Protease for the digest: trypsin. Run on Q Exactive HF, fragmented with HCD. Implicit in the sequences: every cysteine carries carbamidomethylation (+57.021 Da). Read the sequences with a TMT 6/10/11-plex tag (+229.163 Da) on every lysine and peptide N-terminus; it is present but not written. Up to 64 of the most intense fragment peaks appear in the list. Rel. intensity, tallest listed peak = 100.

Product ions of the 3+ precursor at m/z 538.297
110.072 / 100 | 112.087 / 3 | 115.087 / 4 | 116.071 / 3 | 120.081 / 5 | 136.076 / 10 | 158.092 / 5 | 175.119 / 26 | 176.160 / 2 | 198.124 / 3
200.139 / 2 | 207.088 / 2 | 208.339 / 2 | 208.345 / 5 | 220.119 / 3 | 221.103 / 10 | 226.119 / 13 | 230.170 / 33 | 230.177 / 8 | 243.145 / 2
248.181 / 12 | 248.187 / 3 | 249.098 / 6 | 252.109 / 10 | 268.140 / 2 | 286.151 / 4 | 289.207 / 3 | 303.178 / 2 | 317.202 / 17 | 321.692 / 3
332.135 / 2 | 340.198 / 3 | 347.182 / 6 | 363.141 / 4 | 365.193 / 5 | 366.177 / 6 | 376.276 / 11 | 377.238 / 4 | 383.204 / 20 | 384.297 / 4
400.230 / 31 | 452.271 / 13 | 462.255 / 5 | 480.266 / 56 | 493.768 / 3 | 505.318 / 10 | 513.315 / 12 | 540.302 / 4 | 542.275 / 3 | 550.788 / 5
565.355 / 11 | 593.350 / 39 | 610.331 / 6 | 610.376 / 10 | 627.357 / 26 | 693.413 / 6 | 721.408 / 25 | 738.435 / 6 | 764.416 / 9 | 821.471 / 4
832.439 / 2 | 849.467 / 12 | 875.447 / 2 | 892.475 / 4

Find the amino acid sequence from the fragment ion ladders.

The precursor's neutral mass is 1611.869 Da, given m/z 538.297 and charge 3+.

From the C-terminus, the y series, with water plus one proton (19.018) as its origin:
y1 175.119: +156.101 = R
y2 303.178: +128.059 = Q
y3 400.230: +97.052 = P
y4 513.315: +113.085 = L/I
y5 627.357: +114.042 = N
y6 764.416: +137.059 = H
y7 892.475: +128.059 = Q
Delta (MH+ - last y): 720.40 = a gap, left open

With a proton (1.007) as the starting point, the b ladder from the N-terminus reads:
b1 317.202: +316.195 = S with the terminal +229.16
b2 480.266: +163.064 = Y
b3 593.350: +113.084 = L/I
b4 721.408: +128.058 = Q
b5 849.467: +128.059 = Q

Match: SYLQQHNIPQR, calculated mass 1611.868 Da. The masses do not tell L from I, so that choice is not read from the ladders.

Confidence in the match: very strong
Peaks accounted for:
- 110.072: immonium H
- 112.087: immonium R-NH3
- 136.076: immonium Y
- 158.092: y1-NH3
- 175.119: y1
- 198.124: internal-PQ-CO
- 226.119: internal-PQ
- 230.170: intact tag
- 252.109: internal-HN
- 286.151: y2-NH3
- 289.207: a1
- 303.178: y2
- 317.202: b1
- 365.193: internal-HNI
- 383.204: y3-NH3
- 400.230: y3
- 452.271: a2
- 462.255: b2-H2O
- 480.266: b2
- 493.768: b6²⁺
- 513.315: y4
- 542.275: b7-NH3²⁺
- 550.788: b7²⁺
- 565.355: a3
- 593.350: b3
- 610.331: y5-NH3
- 627.357: y5
- 693.413: a4
- 721.408: b4
- 764.416: y6
- 821.471: a5
- 832.439: b5-NH3
- 849.467: b5
- 875.447: y7-NH3
- 892.475: y7